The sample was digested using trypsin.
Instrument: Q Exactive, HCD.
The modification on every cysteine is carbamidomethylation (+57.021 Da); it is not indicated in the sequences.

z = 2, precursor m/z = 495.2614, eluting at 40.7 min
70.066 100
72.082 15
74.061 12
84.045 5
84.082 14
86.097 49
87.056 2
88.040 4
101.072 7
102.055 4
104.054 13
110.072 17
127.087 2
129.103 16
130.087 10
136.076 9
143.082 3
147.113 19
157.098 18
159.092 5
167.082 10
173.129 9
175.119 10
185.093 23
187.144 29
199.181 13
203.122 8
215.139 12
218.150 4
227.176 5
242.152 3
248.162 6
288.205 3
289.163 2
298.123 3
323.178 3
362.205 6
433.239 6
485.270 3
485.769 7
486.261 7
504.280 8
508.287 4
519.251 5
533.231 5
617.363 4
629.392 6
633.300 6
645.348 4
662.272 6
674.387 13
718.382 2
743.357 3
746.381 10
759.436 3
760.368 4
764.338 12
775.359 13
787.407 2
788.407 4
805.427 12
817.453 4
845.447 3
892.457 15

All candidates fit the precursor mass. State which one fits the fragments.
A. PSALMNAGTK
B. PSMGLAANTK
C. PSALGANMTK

B

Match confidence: firm, 99%
Identified fragments: immonium P 70.07; immonium L/I 86.10; b2 185.09; y1 147.11; a2 157.10; y1-H2O 129.10; y9 892.46; immonium K-NH3 84.08; immonium M 104.05; y7 674.39; immonium T 74.06; y8 805.43; y1-NH3 130.09; b2-H2O 167.08; y5 504.28; y4 433.24; y2 248.16; y3 362.21; y6 617.36; y8-NH3 788.41; b3-H2O 298.12; internal AA 143.08; internal GLA 242.15; immonium N 87.06